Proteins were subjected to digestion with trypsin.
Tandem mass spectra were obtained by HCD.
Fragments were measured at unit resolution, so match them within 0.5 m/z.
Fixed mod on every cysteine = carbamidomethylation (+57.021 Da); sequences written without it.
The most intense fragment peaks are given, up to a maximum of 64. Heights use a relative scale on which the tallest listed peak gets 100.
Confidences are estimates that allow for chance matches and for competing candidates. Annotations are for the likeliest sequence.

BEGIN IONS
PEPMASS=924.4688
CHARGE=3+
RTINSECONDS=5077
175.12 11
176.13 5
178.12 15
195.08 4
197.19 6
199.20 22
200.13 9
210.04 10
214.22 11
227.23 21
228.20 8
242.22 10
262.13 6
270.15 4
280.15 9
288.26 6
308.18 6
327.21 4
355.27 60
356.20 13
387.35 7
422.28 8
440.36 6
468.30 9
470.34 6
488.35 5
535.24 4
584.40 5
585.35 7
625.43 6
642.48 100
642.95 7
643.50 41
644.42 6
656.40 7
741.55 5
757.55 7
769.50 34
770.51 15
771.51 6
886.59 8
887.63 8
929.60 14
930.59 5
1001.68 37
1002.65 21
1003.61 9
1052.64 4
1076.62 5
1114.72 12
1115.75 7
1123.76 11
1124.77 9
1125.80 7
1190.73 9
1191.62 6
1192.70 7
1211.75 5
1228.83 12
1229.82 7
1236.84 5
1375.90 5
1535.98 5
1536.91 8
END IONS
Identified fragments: 175.12 (y1) | 178.12 (b3(2+)) | 199.20 (a2) | 227.23 (b2) | 288.26 (y2) | 327.21 (a3) | 355.27 (b3) | 356.20 (b3 13C) | 387.35 (y3) | 440.36 (a4) | 468.30 (b4) | 470.34 (y4-H2O) | 488.35 (y4) | 625.43 (y6-NH3) | 642.48 (y6) | 757.55 (y7) | 886.59 (y8) | 1001.68 (y9) | 1002.65 (y9 13C) | 1052.64 (b9) | 1114.72 (y10) | 1115.75 (y10 13C) | 1123.76 (b10) | 1124.77 (b10 13C) | 1211.75 (y11-NH3) | 1228.83 (y11) | 1229.82 (y11 13C) | 1236.84 (b11) | 1375.90 (y12) | 1535.98 (y13)
Candidates:
1. IIQIPEKDDAICFNIDEDPGTVLR, near certain, 99%
Formula: C121H195N31O41S | Calculated monoisotopic mass: 2770.3847 Da | Intensity explained: 59% | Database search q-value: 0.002 | Neutral mass: 2770.385 Da | Stretches of unproven order: P5-D9, P19-G20